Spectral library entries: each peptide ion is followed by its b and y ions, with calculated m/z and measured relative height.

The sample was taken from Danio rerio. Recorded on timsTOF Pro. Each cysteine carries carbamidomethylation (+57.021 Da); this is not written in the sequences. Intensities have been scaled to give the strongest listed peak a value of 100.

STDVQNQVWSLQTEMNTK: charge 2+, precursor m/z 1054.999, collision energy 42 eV
248.16 39 y2
304.11 57 b3
362.20 31 y3
403.18 51 b4
493.24 100 y4
531.24 49 b5
622.29 32 y5
645.28 32 b6
723.33 48 y6
773.34 64 b7
851.39 79 y7
872.41 25 b8
964.48 64 y8
1051.51 45 y9
1058.49 25 b9
1145.52 32 b10
1237.59 31 y10
1258.61 39 b11

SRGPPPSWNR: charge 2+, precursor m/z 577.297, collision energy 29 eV
289.16 63 y2
301.16 16 b3
398.21 45 b4
495.27 19 b5
562.27 41 y4
659.33 21 y5
679.35 46 b7
756.38 42 y6
853.43 100 y7
865.43 17 b8
910.45 9 y8
979.47 27 b9

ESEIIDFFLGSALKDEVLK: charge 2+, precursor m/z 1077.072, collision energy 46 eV
260.20 80 y2
346.12 92 b3
359.27 85 y3
459.21 94 b4
488.31 11 y4
572.29 56 b5
603.33 100 y5
687.32 56 b6
731.43 25 y6
834.39 10 b7
844.51 15 y7
915.55 25 y8
981.46 72 b8
1002.58 10 y9
1059.60 15 y10
1094.54 52 b9
1151.56 25 b10
1172.69 10 y11
1319.76 38 y12

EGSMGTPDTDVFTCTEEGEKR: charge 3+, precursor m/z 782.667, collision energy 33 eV
274.10 50 b3
405.14 38 b4
432.26 25 y3
489.28 46 y4
555.25 46 y9^2+
563.21 21 b6
628.78 39 y10^2+
678.32 23 y11^2+
735.83 61 y12^2+
747.36 15 y6
786.35 48 y13^2+
843.87 52 y14^2+
848.41 55 y7
892.39 82 y15^2+
942.92 100 y16^2+
971.43 32 y17^2+
991.37 11 b10
1008.44 11 y8
1036.95 11 y18^2+
1090.44 21 b11
1108.98 45 y20^2+
1109.49 13 y9
1256.56 12 y10

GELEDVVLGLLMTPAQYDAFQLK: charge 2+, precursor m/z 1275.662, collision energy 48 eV
300.16 35 b3
388.26 60 y3
429.20 45 b4
544.22 32 b5
643.29 52 b6
721.39 49 y6
742.36 32 b7
855.45 100 b8
884.45 17 y7
912.47 12 b9
1025.55 61 b10
1138.64 47 b11
1281.65 24 y11

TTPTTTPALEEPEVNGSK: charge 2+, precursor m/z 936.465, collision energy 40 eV
291.17 48 y3
300.16 32 b3
401.20 100 b4
405.21 83 y4
502.25 29 b5
504.28 29 y5
603.30 61 b6
700.35 35 b7
730.37 49 y7
859.42 55 y8
884.47 32 b9
1172.58 67 y11
1269.63 36 y12

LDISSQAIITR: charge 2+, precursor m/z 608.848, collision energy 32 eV
229.12 24 b2
276.17 28 y2
342.20 52 b3
389.25 53 y3
429.23 14 b4
502.33 86 y4
516.27 12 b5
573.37 100 y5
701.43 40 y6
715.36 9 b7
788.46 44 y7
828.45 22 b8
875.49 75 y8
941.53 7 b9
988.58 58 y9
1103.61 31 y10

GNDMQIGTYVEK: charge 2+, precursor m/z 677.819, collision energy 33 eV
276.16 100 y2
287.10 90 b3
375.22 11 y3
418.14 100 b4
538.29 54 y4
546.20 69 b5
639.33 45 y5
696.36 92 y6
716.30 12 b7
809.44 43 y7
937.50 63 y8
1068.54 44 y9